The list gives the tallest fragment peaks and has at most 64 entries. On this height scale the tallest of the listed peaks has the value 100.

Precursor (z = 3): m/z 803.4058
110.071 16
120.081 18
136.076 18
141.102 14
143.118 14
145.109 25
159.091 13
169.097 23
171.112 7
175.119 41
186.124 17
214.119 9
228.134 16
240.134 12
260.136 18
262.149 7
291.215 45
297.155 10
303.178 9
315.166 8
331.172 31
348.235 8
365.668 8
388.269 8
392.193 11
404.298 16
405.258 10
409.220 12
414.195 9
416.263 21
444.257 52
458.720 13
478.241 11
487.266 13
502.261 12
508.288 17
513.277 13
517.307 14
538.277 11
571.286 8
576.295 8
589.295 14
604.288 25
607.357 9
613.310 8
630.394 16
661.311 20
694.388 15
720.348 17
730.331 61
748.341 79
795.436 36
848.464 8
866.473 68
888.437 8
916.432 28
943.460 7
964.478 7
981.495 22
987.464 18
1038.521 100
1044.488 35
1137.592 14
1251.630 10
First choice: [+144.1021]-DAIC[+57.0215]GSPAAGLNVGN[+0.9840]ATSVVFSR, firm, 99%
Precursor error: +1.3 ppm; Explained intensity: 77%; Bonds covered: 21 of 22; Protein match: Cilia- and flagella-associated protein 52 (Cfap52, Q5F201); Protein's organism: Mus musculus; Neutral mass: 2407.196 Da
Annotated peaks:
120.081 imm(F)
141.102 int PA-CO
143.118 int GL-CO
145.109 tag ion
169.097 int PA
171.112 int GL
175.119 y1
186.124 int NV-CO
214.119 int NV
228.134 int LN
240.134 int PAA
260.136 b1
262.149 y2
297.155 int PAAG
303.178 a2
331.172 b2
392.193 y3-NH3
409.220 y3
416.263 a3
444.257 b3
508.288 y4
576.295 a4
604.288 b4
607.357 y5
661.311 b5
694.388 y6
720.348 a6
730.331 b6-H2O
748.341 b6
795.436 y7
848.464 y8-H2O
866.473 y8
888.437 a8
916.432 b8
964.478 y9-NH3
981.495 y9
987.464 b9
1038.521 y10
1044.488 b10
1137.592 y11
1251.630 y12

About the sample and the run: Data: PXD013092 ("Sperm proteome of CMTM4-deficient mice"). Source organism: Mus musculus. The sample: material: sperm; itraq mix: Cmtm4 knockout and wild type. Protease used: trypsin. MS instrument: Q Exactive.